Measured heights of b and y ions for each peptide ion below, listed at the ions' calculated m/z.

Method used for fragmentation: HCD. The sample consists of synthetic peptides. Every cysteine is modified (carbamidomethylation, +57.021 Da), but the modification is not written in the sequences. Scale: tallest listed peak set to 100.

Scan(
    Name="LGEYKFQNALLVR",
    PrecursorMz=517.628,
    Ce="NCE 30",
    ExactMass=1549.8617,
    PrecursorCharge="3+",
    mz=np.array([171.113, 175.119, 194.139, 250.681, 274.187, 286.200, 300.155, 387.271, 407.251, 433.724, 463.219, 480.785, 490.745, 500.355, 526.264, 544.832, 571.393, 591.314, 626.364, 685.436, 690.885, 719.396, 738.382, 813.494, 866.441, 960.562, 980.484, 1051.521, 1088.657, 1164.605, 1251.721]),
    intensity=np.array([28, 15, 1, 2, 13, 1, 9, 40, 1, 1, 2, 1, 3, 40, 3, 29, 19, 1, 36, 21, 15, 100, 2, 18, 2, 30, 2, 3, 3, 1, 1]),
    assignment=["b2", "y1", "y3²⁺", "y4²⁺", "y2", "y5²⁺", "b3", "y3", "y7²⁺", "b7²⁺", "b4", "y8²⁺", "b8²⁺", "y4", "b9²⁺", "y9²⁺", "y5", "b5", "y10²⁺", "y6", "y11²⁺", "y12²⁺", "b6", "y7", "b7", "y8", "b8", "b9", "y9", "b10", "y10"]
)

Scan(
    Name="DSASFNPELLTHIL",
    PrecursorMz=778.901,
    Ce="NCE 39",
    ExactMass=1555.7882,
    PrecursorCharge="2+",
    mz=np.array([132.102, 203.066, 245.186, 274.103, 361.135, 382.245, 468.282, 483.293, 508.204, 596.377, 709.461, 838.503, 935.556, 1049.599, 1196.667]),
    intensity=np.array([5, 96, 17, 39, 43, 100, 8, 54, 3, 19, 13, 6, 36, 8, 3]),
    assignment=["y1", "b2", "y2", "b3", "b4", "y3", "y8²⁺", "y4", "b5", "y5", "y6", "y7", "y8", "y9", "y10"]
)

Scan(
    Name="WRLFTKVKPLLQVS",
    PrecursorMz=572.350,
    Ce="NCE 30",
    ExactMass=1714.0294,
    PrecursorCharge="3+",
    mz=np.array([106.050, 205.118, 343.188, 466.279, 530.327, 603.340, 635.395, 656.398, 691.937, 704.388, 755.966, 805.501, 931.551, 1059.646]),
    intensity=np.array([12, 24, 3, 3, 5, 4, 14, 4, 36, 5, 100, 7, 9, 3]),
    assignment=["y1", "y2", "b2", "b7²⁺", "b8²⁺", "b4", "b10²⁺", "y6", "b11²⁺", "b5", "b12²⁺", "b13²⁺", "b7", "b8"]
)

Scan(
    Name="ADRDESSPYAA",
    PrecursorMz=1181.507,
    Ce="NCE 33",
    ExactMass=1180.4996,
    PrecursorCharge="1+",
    mz=np.array([343.172, 421.208, 458.199, 508.240, 587.242, 674.274, 761.306, 995.443, 1021.422, 1092.459, 1110.470]),
    intensity=np.array([19, 54, 36, 14, 42, 10, 25, 100, 10, 22, 89]),
    assignment=["b3", "y4", "b4", "y5", "b5", "b6", "b7", "y9", "b9", "b10", "y10"]
)

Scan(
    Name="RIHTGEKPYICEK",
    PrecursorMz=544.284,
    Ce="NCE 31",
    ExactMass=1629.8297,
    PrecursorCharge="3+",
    mz=np.array([147.113, 270.192, 276.155, 283.164, 347.685, 405.197, 407.251, 411.733, 436.186, 460.259, 469.244, 541.791, 549.270, 562.276, 565.320, 598.333, 612.800, 678.348, 694.363, 712.333, 742.869, 809.386, 822.458]),
    intensity=np.array([30, 4, 5, 4, 13, 52, 17, 46, 16, 9, 10, 7, 20, 4, 8, 9, 5, 14, 57, 23, 9, 100, 33]),
    assignment=["y1", "b2", "y2", "b5²⁺", "b6²⁺", "y6²⁺", "b3", "b7²⁺", "y3", "b8²⁺", "y7²⁺", "b9²⁺", "y4", "y9²⁺", "b5", "b10²⁺", "y10²⁺", "b11²⁺", "b6", "y5", "b12²⁺", "y6", "b7"]
)

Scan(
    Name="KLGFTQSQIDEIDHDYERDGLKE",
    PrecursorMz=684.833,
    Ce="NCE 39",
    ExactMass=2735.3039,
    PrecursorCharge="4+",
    mz=np.array([148.060, 242.186, 276.155, 299.208, 446.261, 446.276, 505.251, 547.324, 561.288, 631.294, 675.382, 688.807, 717.389, 745.350, 762.414, 846.432, 890.473, 1009.495, 1124.522, 1261.581]),
    intensity=np.array([100, 12, 28, 9, 26, 26, 5, 12, 6, 14, 11, 8, 12, 16, 15, 9, 8, 11, 15, 6]),
    assignment=["y1", "b2", "y2", "b3", "y4", "b4", "y8²⁺", "b5", "y5", "y10²⁺", "b6", "y11²⁺", "y6", "y12²⁺", "b7", "y7", "b8", "y8", "y9", "y10"]
)

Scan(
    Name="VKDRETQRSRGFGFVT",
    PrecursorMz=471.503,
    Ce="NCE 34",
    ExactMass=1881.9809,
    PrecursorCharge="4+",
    mz=np.array([120.066, 219.134, 228.171, 343.198, 365.198, 419.565, 438.573, 487.595, 506.603, 507.278, 514.271, 552.613, 555.625, 577.807, 588.648, 595.311, 628.331, 628.341, 692.852, 729.389, 759.400, 783.415, 832.934]),
    intensity=np.array([84, 4, 1, 1, 1, 1, 1, 2, 62, 15, 3, 5, 100, 4, 17, 18, 4, 4, 1, 3, 15, 1, 20]),
    assignment=["y1", "y2", "b2", "b3", "b6²⁺", "b10³⁺", "b11³⁺", "b12³⁺", "b13³⁺", "b8²⁺", "y13³⁺", "y14³⁺", "b14³⁺", "y10²⁺", "b15³⁺", "y15³⁺", "y11²⁺", "b5", "y12²⁺", "b6", "b13²⁺", "y7", "b14²⁺"]
)